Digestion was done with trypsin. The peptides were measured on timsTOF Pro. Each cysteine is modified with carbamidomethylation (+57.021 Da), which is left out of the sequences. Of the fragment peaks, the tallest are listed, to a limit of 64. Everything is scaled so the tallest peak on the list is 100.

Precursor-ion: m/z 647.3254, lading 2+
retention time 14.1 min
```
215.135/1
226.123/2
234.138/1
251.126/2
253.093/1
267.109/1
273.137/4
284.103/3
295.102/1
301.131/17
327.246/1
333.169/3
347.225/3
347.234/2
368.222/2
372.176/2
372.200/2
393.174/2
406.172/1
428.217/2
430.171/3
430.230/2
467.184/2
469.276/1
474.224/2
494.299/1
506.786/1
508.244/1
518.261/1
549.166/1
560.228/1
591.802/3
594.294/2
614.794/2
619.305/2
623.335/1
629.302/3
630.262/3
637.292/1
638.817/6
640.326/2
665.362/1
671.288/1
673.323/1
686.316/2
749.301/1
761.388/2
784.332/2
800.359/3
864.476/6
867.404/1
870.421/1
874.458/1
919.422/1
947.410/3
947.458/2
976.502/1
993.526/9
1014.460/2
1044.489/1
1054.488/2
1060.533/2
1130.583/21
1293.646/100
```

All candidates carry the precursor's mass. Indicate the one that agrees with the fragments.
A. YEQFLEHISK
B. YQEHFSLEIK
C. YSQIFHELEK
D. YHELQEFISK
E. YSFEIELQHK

D, that is, YHELQEFISK.

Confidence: firm, 99%
Peak assignments: 273.137 [a2], 301.131 [b2], 347.225 [y3], 430.171 [b3], 474.224 [b7++], 494.299 [y4], 518.261 [int(LQEF)], 623.335 [y5], 638.817 [precursor-NH3++], 800.359 [b6], 864.476 [y7], 947.410 [b7], 976.502 [y8-NH3], 993.526 [y8], 1130.583 [y9], 1293.646 [precursor]